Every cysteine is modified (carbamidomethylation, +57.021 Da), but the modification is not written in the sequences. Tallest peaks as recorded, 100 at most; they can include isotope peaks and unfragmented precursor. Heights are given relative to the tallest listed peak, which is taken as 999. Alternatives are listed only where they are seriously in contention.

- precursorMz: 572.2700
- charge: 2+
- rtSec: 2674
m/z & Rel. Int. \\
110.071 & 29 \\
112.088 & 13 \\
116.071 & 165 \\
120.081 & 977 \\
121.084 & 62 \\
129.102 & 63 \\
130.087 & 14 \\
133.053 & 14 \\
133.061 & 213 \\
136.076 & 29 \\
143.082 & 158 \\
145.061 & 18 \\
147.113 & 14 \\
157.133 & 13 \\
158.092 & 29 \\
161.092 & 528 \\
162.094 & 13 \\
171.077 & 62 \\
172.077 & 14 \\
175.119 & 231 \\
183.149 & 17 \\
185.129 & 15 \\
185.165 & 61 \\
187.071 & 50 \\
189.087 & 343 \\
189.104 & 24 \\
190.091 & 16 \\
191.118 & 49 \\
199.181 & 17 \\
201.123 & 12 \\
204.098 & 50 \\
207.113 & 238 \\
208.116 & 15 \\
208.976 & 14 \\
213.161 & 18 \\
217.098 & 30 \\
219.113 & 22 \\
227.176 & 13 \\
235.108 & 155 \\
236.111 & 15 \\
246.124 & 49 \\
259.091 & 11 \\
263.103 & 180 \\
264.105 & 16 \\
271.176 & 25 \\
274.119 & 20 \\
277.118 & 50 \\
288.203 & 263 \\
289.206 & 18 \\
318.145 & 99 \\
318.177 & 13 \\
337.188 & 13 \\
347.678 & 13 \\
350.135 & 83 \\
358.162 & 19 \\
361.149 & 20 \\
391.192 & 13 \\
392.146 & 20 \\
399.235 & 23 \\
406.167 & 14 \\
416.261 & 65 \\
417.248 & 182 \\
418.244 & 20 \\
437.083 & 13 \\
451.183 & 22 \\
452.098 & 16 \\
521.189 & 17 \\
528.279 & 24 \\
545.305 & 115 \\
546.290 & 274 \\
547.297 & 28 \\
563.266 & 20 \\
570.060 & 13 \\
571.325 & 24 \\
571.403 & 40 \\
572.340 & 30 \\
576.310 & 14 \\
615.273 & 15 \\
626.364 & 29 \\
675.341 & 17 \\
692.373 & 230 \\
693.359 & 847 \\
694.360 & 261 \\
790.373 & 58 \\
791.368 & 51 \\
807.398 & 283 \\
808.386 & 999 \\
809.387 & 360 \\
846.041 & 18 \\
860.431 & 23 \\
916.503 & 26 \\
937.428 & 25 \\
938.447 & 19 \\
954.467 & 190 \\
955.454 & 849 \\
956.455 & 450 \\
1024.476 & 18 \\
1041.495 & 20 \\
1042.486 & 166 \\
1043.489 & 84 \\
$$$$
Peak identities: y1 +R at 175.119, y2 +L at 288.203, y3 +Q[+0.9840] at 417.248, y4 +E at 546.290, y5 +F at 693.359, y6 +D at 808.386, y7 +F at 955.454, y8 +S at 1042.486, b2 +TS at 189.087, b4 +FD at 451.183, y1-NH3 at 158.092, y2-NH3 at 271.176, y3-H2O at 399.235, y4-H2O at 528.279, y5-H2O at 675.341, y6-H2O at 790.373, y8-H2O at 1024.476, b2-H2O at 171.077, b3-H2O at 318.145, a2 at 161.092, precursor-H2O++ at 563.266, int SF-CO at 207.113, int SF-H2O at 217.098, int SF at 235.108, int EQ[+0.9840] at 259.091, int FD at 263.103, int FE at 277.118, int SFD at 350.135, int DFE at 392.146, int DFEQ[+0.9840] at 521.189, R-NH3 immonium at 112.088, F immonium at 120.081, F immonium iso1 at 121.084, a2 iso1 at 162.094, b2 iso1 at 190.091, int SF-CO iso1 at 208.116, int SF iso1 at 236.111, int FD iso1 at 264.105, y2 iso1 at 289.206, y4 iso1 at 547.297, y5 iso1 at 694.360, y6 iso1 at 809.387, y7 iso1 at 956.455, y8 iso1 at 1043.489
Hits: {"TSFDFEQ[+0.9840]LR": "confident"}
Elemental formula: C51H74N12O18 | Monoisotopic mass: 1142.5244 Da | Mass error: +0.9 ppm | Intensity explained: 76% | Source protein: Protocadherin alpha-C1 (PCDHAC1, Q9H158) | Taxon: Homo sapiens | Order not fixed by the main ion series: none

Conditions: In terms of species, the sample is from Homo sapiens. Protein digestion was performed with trypsin. Fragmentation type: HCD.